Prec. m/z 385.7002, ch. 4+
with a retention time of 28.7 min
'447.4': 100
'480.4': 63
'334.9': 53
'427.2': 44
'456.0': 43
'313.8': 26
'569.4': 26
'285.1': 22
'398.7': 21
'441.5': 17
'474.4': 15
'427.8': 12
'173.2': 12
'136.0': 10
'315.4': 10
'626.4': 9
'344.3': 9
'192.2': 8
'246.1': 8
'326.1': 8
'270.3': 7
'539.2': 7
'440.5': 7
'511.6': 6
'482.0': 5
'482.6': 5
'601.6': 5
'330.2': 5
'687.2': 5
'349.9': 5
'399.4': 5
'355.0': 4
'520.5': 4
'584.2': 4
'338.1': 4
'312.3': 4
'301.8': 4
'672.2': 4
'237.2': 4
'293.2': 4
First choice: TVHYEGGAVSVH(cam)AR 0.35 or TVHYE(cam)GGAVSVHAR 0.15 or (cam)-TVHYEGGAVSVHAR 0.10 or TVH(cam)YEGGAVSVHAR 0.05 or anything else 0.35
Too few site-determining ions to place the modification firmly.
Observed mass: 1538.772 Da
Peak labels (top candidate):
- y2, 246.1
- y4, 539.2
- y4++, 270.3
- y5, 626.4
- y5++, 313.8
- y7++, 398.7
- y8++, 427.2
- y9++, 456.0
- y10++, 520.5
- y12+++, 447.4
- y13+++, 480.4
- b3, 338.1
- b6, 687.2
- b6++, 344.3
- a2, 173.2
- immonium Y, 136.0

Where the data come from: Derived from Mus musculus. Recorded for this sample: material: heart ventricle lysate. The protein sample was treated with trypsin for digestion. The instrument in this experiment was LTQ Orbitrap Discovery; ions were fragmented by CID. Fragments were measured at unit resolution, so match them within 0.5 m/z.